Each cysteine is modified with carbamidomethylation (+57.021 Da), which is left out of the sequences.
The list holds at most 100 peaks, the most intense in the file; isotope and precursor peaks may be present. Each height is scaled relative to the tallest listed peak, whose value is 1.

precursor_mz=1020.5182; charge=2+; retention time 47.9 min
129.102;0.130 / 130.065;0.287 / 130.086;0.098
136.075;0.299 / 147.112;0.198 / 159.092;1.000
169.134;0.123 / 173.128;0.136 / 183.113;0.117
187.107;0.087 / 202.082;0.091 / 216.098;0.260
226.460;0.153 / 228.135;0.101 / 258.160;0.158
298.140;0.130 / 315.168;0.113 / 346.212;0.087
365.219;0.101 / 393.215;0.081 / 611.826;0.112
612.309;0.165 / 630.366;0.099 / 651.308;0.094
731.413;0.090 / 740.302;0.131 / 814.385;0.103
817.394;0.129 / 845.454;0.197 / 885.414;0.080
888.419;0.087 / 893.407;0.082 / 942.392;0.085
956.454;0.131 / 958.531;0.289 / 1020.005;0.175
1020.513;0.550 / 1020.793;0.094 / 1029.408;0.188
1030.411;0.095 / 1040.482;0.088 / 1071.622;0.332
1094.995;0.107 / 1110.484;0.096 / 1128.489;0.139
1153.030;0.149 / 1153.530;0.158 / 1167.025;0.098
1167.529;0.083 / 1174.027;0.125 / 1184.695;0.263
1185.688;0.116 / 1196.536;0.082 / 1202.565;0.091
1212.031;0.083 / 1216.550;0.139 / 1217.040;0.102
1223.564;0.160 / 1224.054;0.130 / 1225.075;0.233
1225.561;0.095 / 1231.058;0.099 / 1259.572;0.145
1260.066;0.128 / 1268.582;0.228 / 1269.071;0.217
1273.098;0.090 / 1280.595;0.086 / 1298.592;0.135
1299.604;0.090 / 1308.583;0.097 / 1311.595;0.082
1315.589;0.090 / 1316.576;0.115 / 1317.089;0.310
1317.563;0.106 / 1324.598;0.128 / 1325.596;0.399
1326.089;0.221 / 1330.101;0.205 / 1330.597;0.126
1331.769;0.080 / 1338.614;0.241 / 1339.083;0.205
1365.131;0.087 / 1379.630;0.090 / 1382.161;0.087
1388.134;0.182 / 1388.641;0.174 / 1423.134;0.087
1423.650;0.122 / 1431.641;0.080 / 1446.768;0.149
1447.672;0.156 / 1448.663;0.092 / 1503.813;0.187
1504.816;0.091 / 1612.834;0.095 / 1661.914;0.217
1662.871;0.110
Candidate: NTYGTGN[+0.9840]FLLLNTGTTPVR
Posterior probability: 0.98
Lower-ranked matches: none
Mods: deamidation on N7; Monoisotopic mass: 2039.0324 Da; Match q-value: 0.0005; Precursor neutral mass: 2039.022 Da
Fragment assignments: y10 at 1071.622, immonium Y at 136.075, y9 at 958.531, y11 at 1184.695, b2 at 216.098, y16 at 1661.914, y8 at 845.454, y14 at 1503.813, y13 at 1446.768, y6 at 630.366, y14 13C at 1504.816, y7 at 731.413, y12 at 1331.769

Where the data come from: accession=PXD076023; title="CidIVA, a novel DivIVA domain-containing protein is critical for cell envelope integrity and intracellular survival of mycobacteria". The sample: organism: Mycobacterium smegmatis; material: cell lysate immunoprecipitate; treatment: anti-FLAG pull-down; time: 12 h growth. The digesting enzyme was trypsin. These are HCD spectra acquired on orbitrap.